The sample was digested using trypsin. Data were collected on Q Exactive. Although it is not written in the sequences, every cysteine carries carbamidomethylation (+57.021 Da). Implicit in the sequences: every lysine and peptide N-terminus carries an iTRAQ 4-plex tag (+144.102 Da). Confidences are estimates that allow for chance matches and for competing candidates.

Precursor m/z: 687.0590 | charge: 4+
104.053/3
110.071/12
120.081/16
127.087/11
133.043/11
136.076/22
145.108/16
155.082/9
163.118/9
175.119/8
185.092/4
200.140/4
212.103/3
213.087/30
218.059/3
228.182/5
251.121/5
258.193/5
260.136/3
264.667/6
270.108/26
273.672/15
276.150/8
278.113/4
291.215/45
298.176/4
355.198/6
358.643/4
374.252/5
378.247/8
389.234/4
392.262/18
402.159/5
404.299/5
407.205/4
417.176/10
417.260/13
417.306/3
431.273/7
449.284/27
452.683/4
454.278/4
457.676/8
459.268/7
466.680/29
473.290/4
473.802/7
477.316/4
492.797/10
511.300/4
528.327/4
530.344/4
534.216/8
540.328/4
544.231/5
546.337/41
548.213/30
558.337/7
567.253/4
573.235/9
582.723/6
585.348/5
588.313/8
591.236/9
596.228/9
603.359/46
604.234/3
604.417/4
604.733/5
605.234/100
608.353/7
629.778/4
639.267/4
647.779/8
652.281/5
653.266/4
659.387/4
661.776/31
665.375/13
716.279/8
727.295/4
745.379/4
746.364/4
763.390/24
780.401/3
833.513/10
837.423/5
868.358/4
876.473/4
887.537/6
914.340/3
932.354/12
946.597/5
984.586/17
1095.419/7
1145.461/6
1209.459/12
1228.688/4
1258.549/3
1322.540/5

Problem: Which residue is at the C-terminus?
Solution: K, that is, lysine.

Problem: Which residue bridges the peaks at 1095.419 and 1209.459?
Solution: Peak-to-peak difference 114.040; matches asparagine (N), residue mass 114.043.

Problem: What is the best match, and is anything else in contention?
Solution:
#1 DM(+15.99)HGDSEYNIMFGPDICGPGTK (0.99)

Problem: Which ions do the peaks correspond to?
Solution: 104.05 (M immonium), 110.07 (H immonium), 120.08 (F immonium), 127.09 (internal GP-CO), 133.04 (C(cam) immonium), 136.08 (Y immonium), 145.11 (intact tag), 155.08 (internal GP), 185.09 (internal PD-CO), 212.10 (internal GPG), 213.09 (internal PD), 218.06 (internal CG), 260.14 (b1), 264.67 (y4-H2O++), 270.11 (internal GPD), 273.67 (y4++), 278.11 (internal YN), 291.22 (y1), 358.64 (b5++), 374.25 (y2-H2O), 392.26 (y2), 402.16 (b6++), 417.18 (internal FGPD), 431.27 (y3-H2O), 449.28 (y3), 457.68 (b7-H2O++), 466.68 (b7++), 528.33 (y4-H2O), 544.23 (b3), 546.34 (y4), 548.21 (b8++), 585.35 (y5-H2O), 596.23 (b9-H2O++), 603.36 (y5), 605.23 (b9++), 652.28 (b5-CH4SO), 653.27 (b10-NH3++), 661.78 (b10++), 716.28 (b5), 727.30 (b11++), 745.38 (y6-H2O), 746.36 (y6-NH3), 763.39 (y6), 868.36 (b7-CH4SO), 876.47 (y7), 914.34 (b7-H2O), 932.35 (b7), 1095.42 (b8), 1145.46 (b9-CH4SO), 1209.46 (b9), 1258.55 (b10-CH4SO), 1322.54 (b10)

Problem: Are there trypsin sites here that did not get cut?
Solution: Count: 0.

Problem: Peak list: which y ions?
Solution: y1, y2, y3, y4, y5, y6 and y7.